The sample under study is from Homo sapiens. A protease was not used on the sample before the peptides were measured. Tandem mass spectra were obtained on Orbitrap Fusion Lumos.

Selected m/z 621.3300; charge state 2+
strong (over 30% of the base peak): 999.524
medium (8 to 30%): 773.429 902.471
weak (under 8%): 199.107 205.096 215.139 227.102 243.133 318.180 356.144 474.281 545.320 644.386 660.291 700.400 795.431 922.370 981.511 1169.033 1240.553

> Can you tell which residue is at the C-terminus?
Tryptophan, written W.

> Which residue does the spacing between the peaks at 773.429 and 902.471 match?
The match is glutamate (E): gap 129.042, residue mass 129.043.

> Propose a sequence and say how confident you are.
IEPEEVARLW (0.99)

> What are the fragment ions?
199.11 (EP-CO internal), 205.10 (y1), 215.14 (a2), 227.10 (EP internal), 243.13 (b2), 318.18 (y2), 356.14 (EPE internal), 474.28 (y3), 545.32 (y4), 644.39 (y5), 773.43 (y6), 902.47 (y7), 981.51 (y8-H2O), 999.52 (y8)

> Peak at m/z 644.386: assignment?
m/z 644.386 is y5: the last 5 residues (VARLW), charge 1+.

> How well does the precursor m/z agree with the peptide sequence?
With a calculated m/z of 621.3299, the error comes to +0.2 ppm.